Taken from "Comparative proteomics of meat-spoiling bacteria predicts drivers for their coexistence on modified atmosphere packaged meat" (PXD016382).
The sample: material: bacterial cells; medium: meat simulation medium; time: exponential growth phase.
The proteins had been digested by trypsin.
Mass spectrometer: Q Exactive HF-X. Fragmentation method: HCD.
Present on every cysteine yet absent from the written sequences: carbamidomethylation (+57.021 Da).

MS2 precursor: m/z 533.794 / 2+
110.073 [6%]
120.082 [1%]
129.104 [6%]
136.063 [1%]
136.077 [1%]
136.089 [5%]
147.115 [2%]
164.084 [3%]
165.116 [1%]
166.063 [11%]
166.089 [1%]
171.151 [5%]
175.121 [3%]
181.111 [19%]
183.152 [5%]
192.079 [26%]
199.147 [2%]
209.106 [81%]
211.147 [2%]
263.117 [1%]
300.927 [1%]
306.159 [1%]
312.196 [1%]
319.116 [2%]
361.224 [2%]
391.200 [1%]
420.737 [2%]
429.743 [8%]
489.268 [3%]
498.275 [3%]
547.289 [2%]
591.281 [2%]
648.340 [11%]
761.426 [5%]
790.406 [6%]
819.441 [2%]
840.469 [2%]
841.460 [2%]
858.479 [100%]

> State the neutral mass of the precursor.
By the relation M = (m/z − 1.00728) × 2, M is 1065.573 Da.

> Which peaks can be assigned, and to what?
175.121,y1
361.224,y3
547.289,y5
648.340,y6
761.426,y7
858.479,y8
429.743,y8++
498.275,y9++
209.106,b2
306.159,b3
840.469,y8-H2O
841.460,y8-NH3
420.737,y8-H2O++
489.268,y9-H2O++
181.111,a2
183.152,int(PL-CO)
211.147,int(PL)
312.196,int(PLT)
110.073,Imm-H

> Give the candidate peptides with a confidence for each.
1. AHPLTGEVSR, secure

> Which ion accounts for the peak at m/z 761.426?
Assignment for m/z 761.426: y7, i.e. the last 7 residues (LTGEVSR), charge 1+.